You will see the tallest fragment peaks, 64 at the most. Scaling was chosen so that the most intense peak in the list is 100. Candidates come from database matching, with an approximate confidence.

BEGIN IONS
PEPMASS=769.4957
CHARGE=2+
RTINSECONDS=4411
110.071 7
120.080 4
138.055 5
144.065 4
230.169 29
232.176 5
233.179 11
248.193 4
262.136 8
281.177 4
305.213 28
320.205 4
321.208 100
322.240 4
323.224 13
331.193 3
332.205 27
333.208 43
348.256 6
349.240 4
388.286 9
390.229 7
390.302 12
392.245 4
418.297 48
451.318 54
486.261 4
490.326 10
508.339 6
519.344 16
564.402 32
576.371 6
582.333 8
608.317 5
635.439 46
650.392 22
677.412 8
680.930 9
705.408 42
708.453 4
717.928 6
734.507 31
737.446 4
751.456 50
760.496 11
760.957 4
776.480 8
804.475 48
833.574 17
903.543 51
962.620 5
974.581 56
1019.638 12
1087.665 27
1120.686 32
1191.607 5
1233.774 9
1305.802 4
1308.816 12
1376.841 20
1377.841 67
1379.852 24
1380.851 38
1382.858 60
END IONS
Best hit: [TMTpro]-LTGEVVALK[TMTpro] - very strong
Mods: a TMTpro tag on the N-terminus and a TMTpro tag on K9 | Chemical formula: C58[13C]14H126N12[15N]4O19 | Monoisotopic mass: 1536.9736 Da | Precursor mass error: +2.1 ppm | Share of listed intensity explained: 46% | Bonds covered: 8 of 8 | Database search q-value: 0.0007 | From protein: Cyclin-dependent kinase 2 (CDK2, P24941) | Species: Homo sapiens | Measured neutral mass: 1536.977 Da | Residues the ladder does not order: none
Peak labels: {"305.213": "whole tag", "390.302": "a1", "418.297": "b1", "451.318": "y1", "519.344": "b2", "564.402": "y2", "576.371": "b3", "635.439": "y3", "677.412": "a4", "705.408": "b4", "734.507": "y4", "776.480": "a5", "804.475": "b5", "833.574": "y5", "903.543": "b6", "962.620": "y6", "974.581": "b7", "1019.638": "y7", "1087.665": "b8", "1120.686": "y8"}

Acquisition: Origin (species): Homo sapiens. The sample: strain: SK-MEL-28; material: melanoma cells. Protease for the digest: trypsin. Instrument and fragmentation method: Orbitrap Exploris 480, HCD.